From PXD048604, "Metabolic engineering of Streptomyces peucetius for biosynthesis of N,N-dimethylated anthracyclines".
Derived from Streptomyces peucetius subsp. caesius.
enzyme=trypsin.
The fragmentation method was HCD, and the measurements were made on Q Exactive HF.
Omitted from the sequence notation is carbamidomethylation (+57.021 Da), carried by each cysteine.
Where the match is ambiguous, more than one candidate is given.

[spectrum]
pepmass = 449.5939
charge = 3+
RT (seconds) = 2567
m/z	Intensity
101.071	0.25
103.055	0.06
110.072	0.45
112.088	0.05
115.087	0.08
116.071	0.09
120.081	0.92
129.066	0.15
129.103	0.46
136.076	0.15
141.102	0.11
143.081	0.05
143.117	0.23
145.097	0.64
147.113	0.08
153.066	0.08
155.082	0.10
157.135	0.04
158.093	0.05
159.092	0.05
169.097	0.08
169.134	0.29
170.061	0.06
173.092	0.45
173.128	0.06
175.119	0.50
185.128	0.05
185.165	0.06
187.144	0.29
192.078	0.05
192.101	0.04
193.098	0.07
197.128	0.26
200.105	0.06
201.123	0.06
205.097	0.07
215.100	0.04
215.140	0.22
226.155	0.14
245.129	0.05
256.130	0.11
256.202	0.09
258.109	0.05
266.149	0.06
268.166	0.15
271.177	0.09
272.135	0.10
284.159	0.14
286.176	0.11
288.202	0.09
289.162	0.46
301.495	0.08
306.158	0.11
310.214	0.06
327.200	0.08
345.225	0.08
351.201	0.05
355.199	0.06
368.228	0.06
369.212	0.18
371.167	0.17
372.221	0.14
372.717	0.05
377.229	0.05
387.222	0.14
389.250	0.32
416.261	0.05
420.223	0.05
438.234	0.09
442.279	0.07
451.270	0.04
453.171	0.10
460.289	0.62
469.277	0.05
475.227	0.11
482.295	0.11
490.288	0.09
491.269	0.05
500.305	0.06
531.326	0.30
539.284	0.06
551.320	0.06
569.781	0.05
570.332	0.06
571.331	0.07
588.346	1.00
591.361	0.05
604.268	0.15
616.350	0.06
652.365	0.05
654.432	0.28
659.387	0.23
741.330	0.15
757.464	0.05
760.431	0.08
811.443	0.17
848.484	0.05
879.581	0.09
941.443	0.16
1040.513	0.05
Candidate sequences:
#1 TALTLSTAGAATLR (prob. 99%)
Elemental formula: C57H103N17O20
Monoisotopic mass: 1345.7565 Da
Intensity explained: 38%
Bond coverage: 12 of 13
Protein match: Probable cytosol aminopeptidase (pepA, A0ABY6I793)
Residues: 2-15
Protein's organism: Streptomyces peucetius
Observed mass: 1345.760 Da
Order not shown by the fragments: T1-A2
Fragment annotation: 112.09: imm(R-NH3); 145.10: a2; 155.08: b2-H2O; 158.09: y1-NH3; 173.09: b2; 175.12: y1; 200.11: AGA internal; 268.17: b3-H2O; 271.18: y2-NH3; 286.18: b3; 288.20: y2; 369.21: b4-H2O; 372.22: y3-NH3; 387.22: b4; 389.25: y3; 442.28: y4-H2O; 460.29: y4; 482.30: b5-H2O; 500.31: b5; 531.33: y5; 570.33: y6-H2O; 588.35: y6; 659.39: y7; 760.43: y8